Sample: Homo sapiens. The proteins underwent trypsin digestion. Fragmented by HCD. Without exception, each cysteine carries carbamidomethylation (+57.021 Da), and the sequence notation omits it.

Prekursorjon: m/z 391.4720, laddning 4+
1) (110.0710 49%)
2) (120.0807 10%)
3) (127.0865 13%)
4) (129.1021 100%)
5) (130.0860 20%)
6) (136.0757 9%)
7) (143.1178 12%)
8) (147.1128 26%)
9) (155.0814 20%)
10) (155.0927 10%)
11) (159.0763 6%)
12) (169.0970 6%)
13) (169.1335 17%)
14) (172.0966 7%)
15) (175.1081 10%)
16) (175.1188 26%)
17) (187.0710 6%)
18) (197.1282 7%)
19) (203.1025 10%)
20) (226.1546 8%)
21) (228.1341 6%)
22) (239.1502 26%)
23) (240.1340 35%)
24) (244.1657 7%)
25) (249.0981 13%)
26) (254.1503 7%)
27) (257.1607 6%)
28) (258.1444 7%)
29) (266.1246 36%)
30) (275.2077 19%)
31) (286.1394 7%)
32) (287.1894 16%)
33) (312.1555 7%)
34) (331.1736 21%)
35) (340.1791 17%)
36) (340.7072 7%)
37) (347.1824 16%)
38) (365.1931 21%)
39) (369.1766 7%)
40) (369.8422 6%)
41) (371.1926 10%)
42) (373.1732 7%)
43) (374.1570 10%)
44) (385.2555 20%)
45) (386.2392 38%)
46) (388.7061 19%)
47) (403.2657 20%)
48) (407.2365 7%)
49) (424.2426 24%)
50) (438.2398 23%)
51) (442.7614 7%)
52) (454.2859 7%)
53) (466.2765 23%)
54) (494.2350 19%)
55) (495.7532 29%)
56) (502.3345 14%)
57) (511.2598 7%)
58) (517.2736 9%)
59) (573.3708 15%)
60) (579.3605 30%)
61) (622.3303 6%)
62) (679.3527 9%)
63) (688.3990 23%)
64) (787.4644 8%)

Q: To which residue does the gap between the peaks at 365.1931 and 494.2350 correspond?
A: The residue mass of glutamate (E) is 129.0426, which matches the gap of 129.0419.

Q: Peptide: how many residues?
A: The peptide is 14 residues long.

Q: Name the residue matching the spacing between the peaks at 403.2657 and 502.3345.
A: Between the peaks lies a gap of 99.0688, matching valine (V), for which the residue mass is 99.0684.

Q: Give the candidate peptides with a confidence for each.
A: HQVEKGPVDAVQKK - 0.99

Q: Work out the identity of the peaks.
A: 110.0710 [immonium H] | 127.0865 [GP-CO internal] | 129.1021 [y1-H2O] | 130.0860 [y1-NH3] | 147.1128 [y1] | 155.0814 [GP internal] | 159.0763 [DA-CO internal] | 169.1335 [PV-CO internal] | 187.0710 [DA internal] | 197.1282 [PV internal] | 228.1341 [QV internal] | 240.1340 [EK-H2O internal] | 249.0981 [b2-NH3] | 254.1503 [GPV internal] | 257.1607 [QK internal] | 258.1444 [EK internal] | 266.1246 [b2] | 275.2077 [y2] | 286.1394 [VDA internal] | 287.1894 [y5++] | 312.1555 [PVD internal] | 331.1736 [b6-H2O++] | 340.1791 [b6++] | 347.1824 [b3-H2O] | 365.1931 [b3] | 369.1766 [GPVD internal] | 385.2555 [y3-H2O] | 386.2392 [y3-NH3] | 388.7061 [b7++] | 403.2657 [y3] | 438.2398 [b8++] | 442.7614 [y8++] | 494.2350 [b4] | 495.7532 [b9++] | 502.3345 [y4] | 573.3708 [y5] | 622.3303 [b5] | 679.3527 [b6] | 688.3990 [y6] | 787.4644 [y7]

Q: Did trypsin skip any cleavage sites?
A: 2 skipped, after K5 and K13.

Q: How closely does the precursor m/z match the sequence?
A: From the calculated m/z, 391.4717, an error of +0.8 ppm follows.

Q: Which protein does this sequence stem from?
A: Plexin-B2 (PLXNB2, O15031), residues 1430 to 1443.

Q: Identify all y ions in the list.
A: y1, y2, y3, y4, y5, y6, y7 and y8.